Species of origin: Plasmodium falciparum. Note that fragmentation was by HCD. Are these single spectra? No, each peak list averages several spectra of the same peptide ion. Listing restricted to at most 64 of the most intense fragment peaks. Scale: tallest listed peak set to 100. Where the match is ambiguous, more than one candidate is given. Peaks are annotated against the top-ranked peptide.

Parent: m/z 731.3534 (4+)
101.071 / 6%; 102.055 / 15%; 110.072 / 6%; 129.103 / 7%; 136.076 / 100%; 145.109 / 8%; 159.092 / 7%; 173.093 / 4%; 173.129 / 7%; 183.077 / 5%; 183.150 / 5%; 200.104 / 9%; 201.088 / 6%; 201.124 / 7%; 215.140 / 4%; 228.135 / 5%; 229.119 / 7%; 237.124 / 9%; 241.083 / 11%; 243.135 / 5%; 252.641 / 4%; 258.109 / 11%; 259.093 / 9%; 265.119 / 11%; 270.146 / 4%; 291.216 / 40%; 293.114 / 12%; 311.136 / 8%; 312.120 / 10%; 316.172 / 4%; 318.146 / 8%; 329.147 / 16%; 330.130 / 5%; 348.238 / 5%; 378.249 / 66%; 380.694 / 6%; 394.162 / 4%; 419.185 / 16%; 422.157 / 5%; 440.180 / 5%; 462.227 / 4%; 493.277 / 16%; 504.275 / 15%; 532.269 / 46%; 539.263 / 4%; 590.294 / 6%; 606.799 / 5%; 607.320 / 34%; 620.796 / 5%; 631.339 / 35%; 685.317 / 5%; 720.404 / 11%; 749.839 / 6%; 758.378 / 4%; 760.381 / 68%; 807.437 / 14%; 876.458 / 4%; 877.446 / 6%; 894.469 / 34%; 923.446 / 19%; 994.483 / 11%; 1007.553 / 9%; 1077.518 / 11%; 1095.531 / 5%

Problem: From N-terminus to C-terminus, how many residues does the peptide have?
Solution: Its length is 24 residues.

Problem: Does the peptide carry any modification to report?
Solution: Yes, record an iTRAQ 4-plex tag on the N-terminus, carbamidomethylation on C2 and an iTRAQ 4-plex tag on K24.

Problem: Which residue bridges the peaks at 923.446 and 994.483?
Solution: The residue matching the gap of 71.037 is alanine (A), residue mass 71.037.

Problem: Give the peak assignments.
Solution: imm. Q at 101.071, imm. E at 102.055, imm. Y at 136.076, intact tag at 145.109, AT internal at 173.093, IS-CO internal at 173.129, EA-H2O internal at 183.077, AQ internal at 200.104, EA internal at 201.088, IS internal at 201.124, LN internal at 228.135, VE internal at 229.119, TY-CO internal at 237.124, EE-H2O internal at 241.083, QE internal at 258.109, EE internal at 259.093, TY internal at 265.119, y1 at 291.216, EY internal at 293.114, EAQ-H2O internal at 311.136, EEA-H2O internal at 312.120, EAQ internal at 329.147, EEA internal at 330.130, y2 at 378.249, TYE internal at 394.162, b3 at 419.185, YEE internal at 422.157, y3 at 493.277, a4 at 504.275, b4 at 532.269, y4-NH3 at 590.294, y4 at 607.320, b5 at 631.339, y5 at 720.404, b6 at 760.381, y6 at 807.437, y7-H2O at 876.458, y7-NH3 at 877.446, y7 at 894.469, b7 at 923.446, b8 at 994.483, y8 at 1007.553, b9-H2O at 1077.518, b9 at 1095.531

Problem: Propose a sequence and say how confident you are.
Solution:
1. [+144.1021]-GC[+57.0215]GIVEYATYEEAQEAISSLNDSK[+144.1021] (prob. 0.99)

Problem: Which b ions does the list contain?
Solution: b3, b4, b5, b6, b7, b8 and b9.

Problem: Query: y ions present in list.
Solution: y1, y2, y3, y4, y5, y6, y7 and y8.

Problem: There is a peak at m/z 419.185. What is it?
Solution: The annotation at m/z 419.185 is b3, which stands for the first 3 residues (GCG), charge 1+.